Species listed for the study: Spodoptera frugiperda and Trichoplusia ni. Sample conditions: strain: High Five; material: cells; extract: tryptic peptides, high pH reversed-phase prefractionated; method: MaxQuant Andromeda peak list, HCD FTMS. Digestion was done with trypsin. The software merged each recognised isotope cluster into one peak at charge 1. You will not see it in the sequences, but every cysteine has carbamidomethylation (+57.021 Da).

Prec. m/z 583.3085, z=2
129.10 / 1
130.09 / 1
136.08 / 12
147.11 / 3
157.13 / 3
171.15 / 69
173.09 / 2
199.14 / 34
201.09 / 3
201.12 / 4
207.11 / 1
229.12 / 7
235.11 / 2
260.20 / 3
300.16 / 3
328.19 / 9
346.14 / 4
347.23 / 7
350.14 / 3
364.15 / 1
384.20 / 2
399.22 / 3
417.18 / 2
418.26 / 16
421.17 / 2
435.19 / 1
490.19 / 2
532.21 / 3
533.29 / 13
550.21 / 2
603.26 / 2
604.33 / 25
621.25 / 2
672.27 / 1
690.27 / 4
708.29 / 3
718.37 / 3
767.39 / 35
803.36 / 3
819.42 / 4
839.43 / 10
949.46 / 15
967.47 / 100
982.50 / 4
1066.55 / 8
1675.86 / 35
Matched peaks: 147.11 -> y1 +K | 260.20 -> y2 +I | 347.23 -> y3 +S | 418.26 -> y4 +A | 533.29 -> y5 +D | 604.33 -> y6 +A | 767.39 -> y7 +Y | 384.20 -> y7^2 | 967.47 -> y9 +EA | 1066.55 -> y10 +V | 199.14 -> b2 +VV | 328.19 -> b3 +E | 399.22 -> b4 +A | 129.10 -> y1-H2O | 130.09 -> y1-NH3 | 949.46 -> y9-H2O | 171.15 -> a2 | 173.09 -> internal-EA-CO | 201.09 -> internal-EA | 201.12 -> internal-SI | 207.11 -> internal-AY-CO | 229.12 -> internal-VE | 235.11 -> internal-AY | 300.16 -> internal-VEA | 346.14 -> internal-EAY-H2O | 350.14 -> internal-YAD | 364.15 -> internal-EAY | 421.17 -> internal-AYAD | 435.19 -> internal-EAYA | 136.08 -> immonium Y
Suggested sequence: VVEAYADASIK, probability 99%
PTMs: none | Theoretical neutral mass: 1164.6027 Da | Mass error: -0.2 ppm | Bond coverage: 10 of 10 | Protein: Probable glutamine--tRNA ligase (LOC113508384, A0A7E5X451) | Protein positions: 729-739 | Species: Trichoplusia ni | Precursor neutral mass: 1164.602 Da